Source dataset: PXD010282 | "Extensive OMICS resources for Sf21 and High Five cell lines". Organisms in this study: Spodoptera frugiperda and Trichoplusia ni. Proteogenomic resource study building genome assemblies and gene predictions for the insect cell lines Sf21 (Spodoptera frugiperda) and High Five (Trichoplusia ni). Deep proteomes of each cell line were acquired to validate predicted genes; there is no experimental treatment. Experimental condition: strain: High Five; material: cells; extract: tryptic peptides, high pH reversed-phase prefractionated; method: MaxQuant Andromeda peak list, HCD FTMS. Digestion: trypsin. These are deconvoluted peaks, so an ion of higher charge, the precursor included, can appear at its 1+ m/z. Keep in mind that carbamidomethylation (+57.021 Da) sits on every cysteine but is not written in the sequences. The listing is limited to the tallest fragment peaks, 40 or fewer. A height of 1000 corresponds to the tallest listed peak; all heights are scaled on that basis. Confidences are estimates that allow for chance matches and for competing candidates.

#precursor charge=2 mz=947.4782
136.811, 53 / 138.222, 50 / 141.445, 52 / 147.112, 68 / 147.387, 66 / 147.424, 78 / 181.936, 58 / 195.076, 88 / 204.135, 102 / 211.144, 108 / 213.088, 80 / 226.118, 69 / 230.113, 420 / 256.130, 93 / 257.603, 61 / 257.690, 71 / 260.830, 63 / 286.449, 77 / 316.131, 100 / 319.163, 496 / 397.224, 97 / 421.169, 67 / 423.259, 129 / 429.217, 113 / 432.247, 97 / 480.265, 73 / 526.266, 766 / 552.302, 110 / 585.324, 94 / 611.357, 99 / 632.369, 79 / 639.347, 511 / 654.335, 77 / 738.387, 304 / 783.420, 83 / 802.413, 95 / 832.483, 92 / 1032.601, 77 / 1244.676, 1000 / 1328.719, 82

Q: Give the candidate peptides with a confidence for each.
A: TQTTAM[Oxidation]PDSISLSLIN[Deamidated]GK (0.98)

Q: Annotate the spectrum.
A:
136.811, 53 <?> / 138.222, 50 <?> / 141.445, 52 <?> / 147.112, 68 <y1> / 147.387, 66 <?> / 147.424, 78 <?> / 181.936, 58 <?> / 195.076, 88 <?> / 204.135, 102 <y2> / 211.144, 108 <?> / 213.088, 80 <b2-NH3> / 226.118, 69 <?> / 230.113, 420 <b2> / 256.130, 93 <?> / 257.603, 61 <?> / 257.690, 71 <?> / 260.830, 63 <?> / 286.449, 77 <?> / 316.131, 100 <internal-AM[Oxidation]P> / 319.163, 496 <y3> / 397.224, 97 <?> / 421.169, 67 <?> / 423.259, 129 <?> / 429.217, 113 <?> / 432.247, 97 <y4> / 480.265, 73 <?> / 526.266, 766 <?> / 552.302, 110 <?> / 585.324, 94 <?> / 611.357, 99 <?> / 632.369, 79 <y6> / 639.347, 511 <?> / 654.335, 77 <?> / 738.387, 304 <?> / 783.420, 83 <?> / 802.413, 95 <?> / 832.483, 92 <y8> / 1032.601, 77 <y10> / 1244.676, 1000 <y12> / 1328.719, 82 <?>

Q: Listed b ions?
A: b2.

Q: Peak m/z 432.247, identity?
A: The peak at m/z 432.247 is assigned to y4, which represents the last 4 residues (INGK), charge 1+.